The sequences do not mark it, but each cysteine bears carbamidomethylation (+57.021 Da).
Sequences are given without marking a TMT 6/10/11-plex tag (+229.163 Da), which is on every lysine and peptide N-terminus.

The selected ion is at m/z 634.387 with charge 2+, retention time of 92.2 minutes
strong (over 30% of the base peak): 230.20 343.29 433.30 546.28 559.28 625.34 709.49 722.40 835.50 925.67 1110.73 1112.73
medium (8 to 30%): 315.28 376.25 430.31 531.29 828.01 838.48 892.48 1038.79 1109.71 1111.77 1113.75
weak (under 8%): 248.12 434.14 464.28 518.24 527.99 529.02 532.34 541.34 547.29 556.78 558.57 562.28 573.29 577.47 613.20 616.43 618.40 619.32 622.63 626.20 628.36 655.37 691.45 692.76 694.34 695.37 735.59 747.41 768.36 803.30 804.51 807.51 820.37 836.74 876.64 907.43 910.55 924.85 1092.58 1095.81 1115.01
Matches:
1) ISEYIGK | 0.99
Elemental formula: C53[13C]8H100N10[15N]2O16
Intensity explained: 58%
Bond coverage: 6 of 6
Source protein: Oxysterol-binding protein 9 (PAPYR_4376, A0ABQ8USB9)
Position in protein: 292-298
Precursor neutral mass: 1266.759 Da
Residues whose order the peaks leave open: none
Assignments: a1 at 315.28 | b1 at 343.29 | y1 at 376.25 | b2 at 430.31 | y2 at 433.30 | y2 M+1 at 434.14 | a3 at 531.29 | b3-H2O at 541.34 | y3 at 546.28 | y3 M+1 at 547.29 | b3 at 559.28 | precursor-H2O 2+ at 625.34 | y4-H2O at 691.45 | y4 at 709.49 | b4 at 722.40 | a5 at 807.51 | b5 at 835.50 | y5 at 838.48 | b6 at 892.48 | y6-H2O at 907.43 | y6 at 925.67

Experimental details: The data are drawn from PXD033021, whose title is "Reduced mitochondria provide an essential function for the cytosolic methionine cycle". In terms of species, the sample is from Paratrimastix pyriformis. Experimental condition: material: cells; tmt channels: differential centrifugation subcellular fractions (LOPIT). Digest: trypsin. Tandem mass spectra were obtained on Orbitrap Fusion by means of CID fragmentation. Fragments were measured at unit resolution, so match them within 0.5 m/z.